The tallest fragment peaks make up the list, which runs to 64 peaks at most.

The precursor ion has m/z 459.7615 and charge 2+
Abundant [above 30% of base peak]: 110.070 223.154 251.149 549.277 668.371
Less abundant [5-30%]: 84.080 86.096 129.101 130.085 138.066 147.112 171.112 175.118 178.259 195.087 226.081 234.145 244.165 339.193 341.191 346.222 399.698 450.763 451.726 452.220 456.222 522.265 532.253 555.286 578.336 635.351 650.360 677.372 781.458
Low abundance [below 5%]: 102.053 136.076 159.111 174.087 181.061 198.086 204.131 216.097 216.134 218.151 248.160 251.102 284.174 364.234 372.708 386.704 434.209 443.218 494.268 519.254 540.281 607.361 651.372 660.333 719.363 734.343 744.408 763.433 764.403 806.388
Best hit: HIIVDGHK [confident]
Modifications: none | Calculated monoisotopic mass: 917.5083 Da | Mass error: +0.2 ppm | Residues whose order the peaks leave open: none
Assignments: 147.112: y(1) +K; 284.174: y(2) +H; 341.191: y(3) +G; 456.222: y(4) +D; 555.286: y(5) +V; 668.371: y(6) +I; 781.458: y(7) +I; 251.149: b(2) +HI; 364.234: b(3) +I; 578.336: b(5) +VD; 635.351: b(6) +G; 386.704: b(7) 2+ +H; 129.101: y(1)-H2O; 130.085: y(1)-NH3; 650.360: y(6)-H2O; 763.433: y(7)-H2O; 346.222: b(3)-H2O; 223.154: a(2); 450.763: parent-H2O 2+; 195.087: int GH; 84.080: imm(K-NH3); 86.096: imm(L/I); 110.070: imm(H)

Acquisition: Conditions of this sample: organism: Saccharomyces cerevisiae. Digest: trypsin. Precursor fragmentation: HCD.